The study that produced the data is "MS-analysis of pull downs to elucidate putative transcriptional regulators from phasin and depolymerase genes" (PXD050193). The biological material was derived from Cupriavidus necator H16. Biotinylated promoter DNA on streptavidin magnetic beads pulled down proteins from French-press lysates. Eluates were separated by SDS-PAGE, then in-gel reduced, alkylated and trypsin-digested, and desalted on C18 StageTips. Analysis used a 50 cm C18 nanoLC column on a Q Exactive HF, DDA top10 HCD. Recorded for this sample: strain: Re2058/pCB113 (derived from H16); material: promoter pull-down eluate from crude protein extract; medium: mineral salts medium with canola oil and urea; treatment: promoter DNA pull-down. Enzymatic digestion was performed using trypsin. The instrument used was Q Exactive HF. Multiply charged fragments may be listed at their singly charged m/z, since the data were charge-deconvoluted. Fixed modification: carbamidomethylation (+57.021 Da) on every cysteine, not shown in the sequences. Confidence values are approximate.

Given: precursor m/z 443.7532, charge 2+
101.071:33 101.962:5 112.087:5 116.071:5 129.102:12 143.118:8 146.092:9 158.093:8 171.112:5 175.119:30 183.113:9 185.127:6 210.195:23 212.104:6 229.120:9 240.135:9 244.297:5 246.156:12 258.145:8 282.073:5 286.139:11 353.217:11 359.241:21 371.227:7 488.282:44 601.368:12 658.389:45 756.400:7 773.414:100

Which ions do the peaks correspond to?
175.119 y1, 246.156 y2, 359.241 y3, 488.282 y4, 601.368 y5, 658.389 y6, 773.414 y7, 229.120 b2, 286.139 b3, 158.093 y1-NH3, 756.400 y7-NH3, 258.145 a3, 143.118 int. GI-CO, 171.112 int. GI, 185.127 int. IA, 112.087 imm. R-NH3

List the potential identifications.
LN(+0.98)GIEIAR (high, 99%)

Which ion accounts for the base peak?
The peak at m/z 773.414 is y7: the last 7 residues (NGIEIAR), charge 1+.